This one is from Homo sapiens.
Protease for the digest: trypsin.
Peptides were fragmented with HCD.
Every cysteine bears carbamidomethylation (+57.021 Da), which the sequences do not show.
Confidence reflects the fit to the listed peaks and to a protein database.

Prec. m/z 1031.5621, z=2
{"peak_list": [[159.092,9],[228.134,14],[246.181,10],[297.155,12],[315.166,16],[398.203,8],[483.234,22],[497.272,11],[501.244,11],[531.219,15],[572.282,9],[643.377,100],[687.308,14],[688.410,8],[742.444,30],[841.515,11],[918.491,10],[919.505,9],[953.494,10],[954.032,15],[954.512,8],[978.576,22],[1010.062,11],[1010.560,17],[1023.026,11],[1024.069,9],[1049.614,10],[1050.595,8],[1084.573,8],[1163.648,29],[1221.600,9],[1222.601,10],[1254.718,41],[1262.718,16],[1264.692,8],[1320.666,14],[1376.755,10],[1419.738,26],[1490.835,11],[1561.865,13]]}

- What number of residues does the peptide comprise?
  It has 20 residues.

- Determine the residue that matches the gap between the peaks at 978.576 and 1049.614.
  The match is alanine (A): gap 71.038, residue mass 71.037.

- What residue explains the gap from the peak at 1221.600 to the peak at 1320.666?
  Measured gap 99.066 versus residue mass 99.068: a match to valine (V).

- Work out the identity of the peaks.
  159.092 → imm(W)
228.134 → b(2)
246.181 → y(2)
297.155 → b(3)-H2O
315.166 → b(3)
398.203 → internal PGSGV
483.234 → b(4)-H2O
497.272 → internal PGSGVV
501.244 → b(4)
572.282 → b(5)
643.377 → y(7)
687.308 → b(6)
688.410 → y(14)++
742.444 → y(8)
841.515 → y(9)
978.576 → y(10)
1049.614 → y(11)
1163.648 → y(12)
1221.600 → b(11)
1222.601 → b(11) 13C
1262.718 → y(13)
1320.666 → b(12)
1419.738 → b(13)
1490.835 → y(15)
1561.865 → y(16)

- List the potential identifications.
  [+43.0058]-IASWADLVNAHVVPGSGVVK [99%]